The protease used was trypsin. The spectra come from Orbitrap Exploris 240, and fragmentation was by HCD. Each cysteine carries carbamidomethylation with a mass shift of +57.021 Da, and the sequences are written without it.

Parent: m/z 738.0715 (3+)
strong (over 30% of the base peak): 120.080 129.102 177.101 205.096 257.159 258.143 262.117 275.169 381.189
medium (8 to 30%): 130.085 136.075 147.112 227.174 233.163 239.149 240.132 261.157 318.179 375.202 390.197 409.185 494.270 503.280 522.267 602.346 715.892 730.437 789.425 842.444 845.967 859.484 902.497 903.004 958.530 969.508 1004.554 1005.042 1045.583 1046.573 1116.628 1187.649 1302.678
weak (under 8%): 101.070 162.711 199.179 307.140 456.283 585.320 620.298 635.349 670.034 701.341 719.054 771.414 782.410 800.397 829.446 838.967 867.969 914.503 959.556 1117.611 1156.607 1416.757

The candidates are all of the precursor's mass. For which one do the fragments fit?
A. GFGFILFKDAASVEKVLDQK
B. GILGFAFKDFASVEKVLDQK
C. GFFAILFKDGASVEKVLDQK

Select A (GFGFILFKDAASVEKVLDQK). b and y ions matched: 23 for A, 10 for B and 15 for C.

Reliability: 99%
Fragment ions: 147.11 -> y1, 275.17 -> y2, 390.20 -> y3, 503.28 -> y4, 602.35 -> y5, 730.44 -> y6, 859.48 -> y7, 1045.58 -> y9, 1116.63 -> y10, 1187.65 -> y11, 1302.68 -> y12, 715.89 -> y13^2+, 789.43 -> y14^2+, 845.97 -> y15^2+, 902.50 -> y16^2+, 1004.55 -> y18^2+, 670.03 -> y18^3+, 205.10 -> b2, 262.12 -> b3, 409.19 -> b4, 522.27 -> b5, 635.35 -> b6, 782.41 -> b7, 969.51 -> b18^2+, 129.10 -> y1-H2O, 130.09 -> y1-NH3, 257.16 -> y2-H2O, 258.14 -> y2-NH3, 585.32 -> y5-NH3, 903.00 -> b17-H2O^2+, 177.10 -> a2, 381.19 -> a4, 494.27 -> a5, 199.18 -> int IL-CO, 227.17 -> int IL, 233.16 -> int FI-CO, 261.16 -> int FI, 318.18 -> int GFI, 101.07 -> Q immonium, 120.08 -> F immonium